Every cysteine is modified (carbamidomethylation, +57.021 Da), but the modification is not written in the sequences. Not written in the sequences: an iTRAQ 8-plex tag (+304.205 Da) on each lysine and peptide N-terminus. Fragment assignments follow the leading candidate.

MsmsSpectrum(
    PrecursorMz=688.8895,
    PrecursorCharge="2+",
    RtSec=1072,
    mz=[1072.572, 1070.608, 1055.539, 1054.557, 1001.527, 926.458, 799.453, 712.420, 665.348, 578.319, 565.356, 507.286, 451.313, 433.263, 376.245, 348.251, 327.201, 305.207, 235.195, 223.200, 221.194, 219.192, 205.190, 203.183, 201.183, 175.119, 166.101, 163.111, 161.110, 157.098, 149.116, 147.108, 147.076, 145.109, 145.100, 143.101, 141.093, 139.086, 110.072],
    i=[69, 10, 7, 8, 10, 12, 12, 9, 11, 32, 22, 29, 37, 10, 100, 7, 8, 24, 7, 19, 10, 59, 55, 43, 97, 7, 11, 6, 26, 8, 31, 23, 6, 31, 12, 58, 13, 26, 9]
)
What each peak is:
451.31	y1
565.36	y2
712.42	y3
799.45	y4
1001.53	y6
376.25	b1
507.29	b2
578.32	b3
665.35	b4
926.46	b6
348.25	a1
305.21	tag ion
Sequence: AMASFNK (prob. 0.99)
Calculated monoisotopic mass: 1375.7743 Da; Error: -7.2 ppm; Share of listed intensity explained: 31%; Bond coverage: 6 of 6; Precursor neutral mass: 1375.764 Da

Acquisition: Digestion of the proteins employed trypsin. Data were collected on Q Exactive.